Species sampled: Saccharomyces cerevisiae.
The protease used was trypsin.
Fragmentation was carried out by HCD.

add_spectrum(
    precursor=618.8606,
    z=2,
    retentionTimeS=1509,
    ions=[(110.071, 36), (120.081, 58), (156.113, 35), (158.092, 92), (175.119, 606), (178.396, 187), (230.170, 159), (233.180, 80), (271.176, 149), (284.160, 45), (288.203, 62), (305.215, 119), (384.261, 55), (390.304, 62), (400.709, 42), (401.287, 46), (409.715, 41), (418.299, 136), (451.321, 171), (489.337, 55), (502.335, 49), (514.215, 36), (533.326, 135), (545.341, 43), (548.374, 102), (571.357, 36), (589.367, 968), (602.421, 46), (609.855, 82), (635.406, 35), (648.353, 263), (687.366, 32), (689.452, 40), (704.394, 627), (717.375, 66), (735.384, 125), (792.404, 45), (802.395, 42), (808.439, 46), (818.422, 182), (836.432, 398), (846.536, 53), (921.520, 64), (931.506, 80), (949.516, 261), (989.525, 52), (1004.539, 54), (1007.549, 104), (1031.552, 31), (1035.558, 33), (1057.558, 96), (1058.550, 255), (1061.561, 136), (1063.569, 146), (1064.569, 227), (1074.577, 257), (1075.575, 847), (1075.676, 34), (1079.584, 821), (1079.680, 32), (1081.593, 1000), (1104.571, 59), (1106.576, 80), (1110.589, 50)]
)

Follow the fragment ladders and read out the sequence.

For precursor m/z 618.8606 and charge 2+: neutral mass 1235.707 Da.

y ladder as read from the C-terminus, with water plus a proton (19.018) as the base:
y1 175.119: +156.101 = R
y2 288.203: +113.084 = L/I
y3 401.287: +113.084 = L/I
y4 502.335: +101.048 = T
y5 589.367: +87.032 = S
y6 704.394: +115.027 = D
Last y ion to whole peptide (MH+): 532.32 = possibly D + L/I, or E + V, or M + P, after taking off the terminal +304.21 (order not shown)

From a start of one proton (1.007), the b ions read from the N-terminal end:
b1 418.299: +417.292 = L/I with the terminal +304.21
b2 533.326: +115.027 = D
b3 648.353: +115.027 = D
b4 735.384: +87.031 = S
b5 836.432: +101.048 = T
b6 949.516: +113.084 = L/I
The last b ion falls 269.19 short of MH+ minus water, which corresponds to possibly L/I + R (order not shown)

Spectrum assigned to [TMTpro]-LDDSTLLR (calc. 1235.705 Da). Telling L from I takes more than these masses.

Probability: 0.99
Interpreted peaks:
158.09  y1-NH3
175.12  y1
271.18  y2-NH3
288.20  y2
305.22  cleaved tag
384.26  y3-NH3
390.30  a1
401.29  y3
418.30  b1
502.34  y4
533.33  b2
571.36  y5-H2O
589.37  y5
609.86  prec-H2O 2+
648.35  b3
687.37  y6-NH3
704.39  y6
717.38  b4-H2O
735.38  b4
802.40  y7-NH3
808.44  a5
818.42  b5-H2O
836.43  b5
921.52  a6
931.51  b6-H2O
949.52  b6